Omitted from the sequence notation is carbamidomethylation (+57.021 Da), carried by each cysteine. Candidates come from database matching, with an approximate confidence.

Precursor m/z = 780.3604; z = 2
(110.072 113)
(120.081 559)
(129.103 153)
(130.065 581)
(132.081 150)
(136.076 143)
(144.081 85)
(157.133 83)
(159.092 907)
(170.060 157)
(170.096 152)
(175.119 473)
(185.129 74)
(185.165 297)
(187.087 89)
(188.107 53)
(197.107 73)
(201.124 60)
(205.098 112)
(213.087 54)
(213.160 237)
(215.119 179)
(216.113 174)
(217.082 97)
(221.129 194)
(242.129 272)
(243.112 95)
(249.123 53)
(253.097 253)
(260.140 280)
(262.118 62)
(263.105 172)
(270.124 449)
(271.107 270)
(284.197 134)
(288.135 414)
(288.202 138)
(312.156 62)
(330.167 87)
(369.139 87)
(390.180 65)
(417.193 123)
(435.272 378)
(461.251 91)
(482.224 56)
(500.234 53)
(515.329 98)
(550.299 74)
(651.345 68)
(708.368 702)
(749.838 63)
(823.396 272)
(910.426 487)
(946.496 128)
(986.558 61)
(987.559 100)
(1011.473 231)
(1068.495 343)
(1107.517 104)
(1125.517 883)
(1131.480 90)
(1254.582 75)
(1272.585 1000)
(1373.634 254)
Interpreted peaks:
ion	m/z
F immonium	120.081
W immonium	159.092
y1	175.119
int(FG)	205.098
int(TD)	217.082
int(TF-CO)	221.129
int(TF)	249.123
a2	260.140
int(FGG)	262.118
b2-H2O	270.124
b2	288.135
y2	288.202
b3-H2O	417.193
y3	435.272
y4	550.299
y5	651.345
y6	708.368
y7	823.396
y8	910.426
y9	1011.473
y10	1068.495
y11-H2O	1107.517
y11	1125.517
y12-H2O	1254.582
y12	1272.585
y13	1373.634
Peptide: WTFGGTSDGTDFIR 99%
Theoretical neutral mass: 1558.7052 Da; Matched intensity: 63%; Backbone bonds with an ion: 13 of 13; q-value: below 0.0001; Source protein: Outer membrane protein beta-barrel domain-containing protein (MXAN_4686, Q1D3C1); Taxon: Myxococcus xanthus; Measured neutral mass: 1558.706 Da; Order taken from the database: none

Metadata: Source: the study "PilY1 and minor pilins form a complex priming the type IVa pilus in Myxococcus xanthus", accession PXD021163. Sample: Myxococcus xanthus DK 1622. The sample: strain: DK1622 derivative. Proteins were cut into peptides with trypsin. The experiment used Q Exactive as its mass spectrometer.